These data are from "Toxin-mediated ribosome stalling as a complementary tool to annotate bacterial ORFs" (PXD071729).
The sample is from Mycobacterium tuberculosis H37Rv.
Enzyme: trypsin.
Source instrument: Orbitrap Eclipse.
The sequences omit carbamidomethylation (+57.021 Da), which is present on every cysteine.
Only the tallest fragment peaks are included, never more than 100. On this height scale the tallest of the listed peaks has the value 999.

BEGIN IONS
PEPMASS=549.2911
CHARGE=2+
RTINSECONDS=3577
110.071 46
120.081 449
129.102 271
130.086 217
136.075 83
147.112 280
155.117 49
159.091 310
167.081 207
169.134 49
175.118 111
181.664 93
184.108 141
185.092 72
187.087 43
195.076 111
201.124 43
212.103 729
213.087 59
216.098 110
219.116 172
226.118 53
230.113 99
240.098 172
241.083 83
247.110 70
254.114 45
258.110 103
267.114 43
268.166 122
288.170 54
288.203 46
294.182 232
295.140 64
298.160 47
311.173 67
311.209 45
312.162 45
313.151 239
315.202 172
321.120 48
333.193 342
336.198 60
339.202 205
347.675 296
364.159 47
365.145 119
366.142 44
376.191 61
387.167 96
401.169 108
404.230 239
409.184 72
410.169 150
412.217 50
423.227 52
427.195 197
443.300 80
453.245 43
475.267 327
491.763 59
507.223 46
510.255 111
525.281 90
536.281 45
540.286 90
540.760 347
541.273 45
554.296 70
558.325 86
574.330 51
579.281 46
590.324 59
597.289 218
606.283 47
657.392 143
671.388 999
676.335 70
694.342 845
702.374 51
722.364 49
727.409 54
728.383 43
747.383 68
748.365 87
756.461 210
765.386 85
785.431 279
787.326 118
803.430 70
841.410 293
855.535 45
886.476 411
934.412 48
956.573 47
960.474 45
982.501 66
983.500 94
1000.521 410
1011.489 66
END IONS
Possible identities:
#1 PNTNPVAAWK 99%
Molecular formula: C50H76N14O14
Precursor error: +1.0 ppm
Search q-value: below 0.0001
Taxon: Mycobacterium tuberculosis
Observed mass: 1096.568 Da
Residues whose order the peaks leave open: none
Peak assignments: y1 at 147.112; y2 at 333.193; y3 at 404.230; y4 at 475.267; y5 at 574.330; y6 at 671.388; y6++ at 336.198; y7 at 785.431; y8 at 886.476; y9 at 1000.521; b2 at 212.103; b3 at 313.151; b4 at 427.195; b8 at 765.386; y1-H2O at 129.102; y1-NH3 at 130.086; y9-NH3 at 983.500; y9-H2O++ at 491.763; b2-NH3 at 195.076; b3-H2O at 295.140; b4-H2O at 409.184; b4-NH3 at 410.169; b5-NH3 at 507.223; b6-NH3 at 606.283; b7-H2O at 676.335; b8-H2O at 747.383; b8-NH3 at 748.365; a2 at 184.108; parent-H2O++ at 540.286; NT internal at 216.098; PVA internal at 268.166; NPV internal at 311.173; PVAA internal at 339.202; TNPV internal at 412.217; PVAAW internal at 525.281; immonium W at 159.091
Probably mixed in: M[Oxidation]VLTTETVVVDKPAK, charge 3, m/z 549.64; its peaks: b2 at 247.110; y3 at 315.202; y4 at 443.300; y5 at 558.325; y6 at 657.392; y7 at 756.461; y8 at 855.535; y9 at 956.573